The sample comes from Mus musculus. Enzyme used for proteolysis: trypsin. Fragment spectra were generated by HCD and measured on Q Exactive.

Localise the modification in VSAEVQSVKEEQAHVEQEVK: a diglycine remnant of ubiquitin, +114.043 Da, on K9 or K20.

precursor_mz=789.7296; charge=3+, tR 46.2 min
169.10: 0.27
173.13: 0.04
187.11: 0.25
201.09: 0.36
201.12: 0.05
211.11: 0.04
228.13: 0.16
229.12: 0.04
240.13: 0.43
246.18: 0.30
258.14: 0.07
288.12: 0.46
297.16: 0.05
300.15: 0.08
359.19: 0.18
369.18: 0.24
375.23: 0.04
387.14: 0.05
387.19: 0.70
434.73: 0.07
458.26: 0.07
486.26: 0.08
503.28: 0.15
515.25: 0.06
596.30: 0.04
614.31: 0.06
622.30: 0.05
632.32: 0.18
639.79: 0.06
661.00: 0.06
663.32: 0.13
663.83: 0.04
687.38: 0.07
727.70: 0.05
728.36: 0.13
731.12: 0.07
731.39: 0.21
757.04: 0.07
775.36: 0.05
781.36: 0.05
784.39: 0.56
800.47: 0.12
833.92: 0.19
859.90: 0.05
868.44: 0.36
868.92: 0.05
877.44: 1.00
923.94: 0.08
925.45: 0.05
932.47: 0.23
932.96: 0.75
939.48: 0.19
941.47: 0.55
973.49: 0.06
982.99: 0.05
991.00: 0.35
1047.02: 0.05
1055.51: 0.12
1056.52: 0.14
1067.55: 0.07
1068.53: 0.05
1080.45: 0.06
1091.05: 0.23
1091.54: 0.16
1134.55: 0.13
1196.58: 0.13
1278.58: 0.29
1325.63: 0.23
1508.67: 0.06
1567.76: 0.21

With the modification at K9, the peptide reads VSAEVQSVK(gg)EEQAHVEQEVK. The observation of y2 at 246.18, y6 at 731.39 and y11 at 1325.63 is consistent with K9 and inconsistent with K20.

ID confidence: 99%
Ion assignments: y2 at 246.18, y3 at 375.23, y4 at 503.28, y5 at 632.32, y6 at 731.39, y7 at 868.44, y7^2+ at 434.73, y8 at 939.48, y9 at 1067.55, y10 at 1196.58, y11 at 1325.63, y11^2+ at 663.32, y12 at 1567.76, y12^2+ at 784.39, y13^2+ at 833.92, y14^2+ at 877.44, y15^2+ at 941.47, y16^2+ at 991.00, y17^2+ at 1055.51, y18^2+ at 1091.05, y18^3+ at 727.70, y19^2+ at 1134.55, b2 at 187.11, b3 at 258.14, b4 at 387.19, b5 at 486.26, b6 at 614.31, b16^2+ at 932.96, y14-17^2+ at 868.92, y15-18^2+ at 932.47, y17-17^2+ at 1047.02, b2-18 at 169.10, b3-18 at 240.13, b4-18 at 369.18, b6-18 at 596.30, b16-18^2+ at 923.94, a4 at 359.19, a5 at 458.26, AE internal at 201.09, EV-28 internal at 201.12, EV-18 internal at 211.11, VQ internal at 228.13, EV internal at 229.12, SAE internal at 288.12, AEV internal at 300.15